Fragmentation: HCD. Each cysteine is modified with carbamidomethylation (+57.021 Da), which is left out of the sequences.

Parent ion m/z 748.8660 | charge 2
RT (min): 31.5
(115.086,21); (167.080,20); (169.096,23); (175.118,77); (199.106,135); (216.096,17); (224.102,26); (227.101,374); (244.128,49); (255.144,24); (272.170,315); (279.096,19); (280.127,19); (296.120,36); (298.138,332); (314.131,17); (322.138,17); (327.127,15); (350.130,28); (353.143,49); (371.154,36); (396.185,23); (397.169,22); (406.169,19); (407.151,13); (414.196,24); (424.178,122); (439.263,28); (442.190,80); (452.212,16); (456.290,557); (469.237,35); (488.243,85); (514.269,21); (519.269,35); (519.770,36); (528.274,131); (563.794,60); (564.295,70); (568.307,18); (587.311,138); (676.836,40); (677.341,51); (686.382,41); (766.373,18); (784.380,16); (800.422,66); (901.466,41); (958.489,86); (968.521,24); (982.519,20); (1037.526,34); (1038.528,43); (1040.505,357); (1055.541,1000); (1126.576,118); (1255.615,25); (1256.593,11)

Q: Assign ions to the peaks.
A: 169.10: int AP; 175.12: y1; 199.11: int PE-CO; 216.10: int TN; 224.10: b3-H2O; 227.10: int PE; 255.14: y2-NH3; 272.17: y2; 280.13: int PEA-H2O; 296.12: int SPE-H2O; 298.14: int PEA; 314.13: int SPE; 353.14: b4-H2O; 371.15: b4; 414.20: a5; 424.18: b5-H2O; 442.19: b5; 452.21: int PEAPG; 469.24: int PGTNV; 488.24: y4; 519.27: y10-H2O^2; 519.77: y10-H2O^2 iso1; 528.27: y10^2; 563.79: y11^2; 564.30: y11^2 iso1; 568.31: int PGTNVV; 587.31: y5; 676.84: y13^2; 677.34: y13^2 iso1; 686.38: y6; 800.42: y7; 901.47: y8; 958.49: y9; 1037.53: y10-H2O; 1038.53: y10-H2O iso1; 1055.54: y10; 1126.58: y11; 1255.62: y12

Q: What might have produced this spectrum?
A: GSPEAPGTNVVSEPR - 99%

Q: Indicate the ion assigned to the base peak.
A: The peak at m/z 1055.541 belongs to y10, i.e. the last 10 residues (PGTNVVSEPR), charge 1+.